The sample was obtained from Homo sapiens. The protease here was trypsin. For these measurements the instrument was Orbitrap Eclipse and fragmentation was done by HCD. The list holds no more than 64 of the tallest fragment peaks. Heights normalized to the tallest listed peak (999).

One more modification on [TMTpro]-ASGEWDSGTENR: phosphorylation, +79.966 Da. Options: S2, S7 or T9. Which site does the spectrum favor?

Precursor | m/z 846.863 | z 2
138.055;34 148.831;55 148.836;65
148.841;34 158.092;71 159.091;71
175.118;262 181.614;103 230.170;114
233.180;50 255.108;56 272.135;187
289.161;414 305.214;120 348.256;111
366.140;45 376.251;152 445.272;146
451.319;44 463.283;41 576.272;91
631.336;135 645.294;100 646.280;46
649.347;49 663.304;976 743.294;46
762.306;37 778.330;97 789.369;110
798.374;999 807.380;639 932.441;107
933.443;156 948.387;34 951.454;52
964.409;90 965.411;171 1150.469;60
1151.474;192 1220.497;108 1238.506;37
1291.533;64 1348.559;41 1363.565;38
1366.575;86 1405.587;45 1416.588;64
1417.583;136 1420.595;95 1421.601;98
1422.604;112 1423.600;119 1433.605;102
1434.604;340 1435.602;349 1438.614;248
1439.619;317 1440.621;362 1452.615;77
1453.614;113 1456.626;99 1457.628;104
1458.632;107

There is a fit between y6 at 663.304, y7 at 778.330 and y8 at 964.409 and S2, and none between y6 at 663.304, y7 at 778.330 and y8 at 964.409 and S7. The ions y5 at 576.272, y6 at 663.304 and y7 at 778.330 fit S2 and not T9. Assigned site S2: [TMTpro]-AS[Phospho]GEWDSGTENR.

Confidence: 0.99
Labelled peaks: y1 175.118; y2 289.161; y5 576.272; y6 663.304; y7 778.330; y8 964.409; y10 1150.469; b1 376.251; y1-NH3 158.092; y2-NH3 272.135; y6-H2O 645.294; y6-NH3 646.280; b2-H3PO4 445.272; b4-H3PO4 631.336; b6-H3PO4 932.441; a1 348.256; immonium W 159.091; cleaved tag 305.214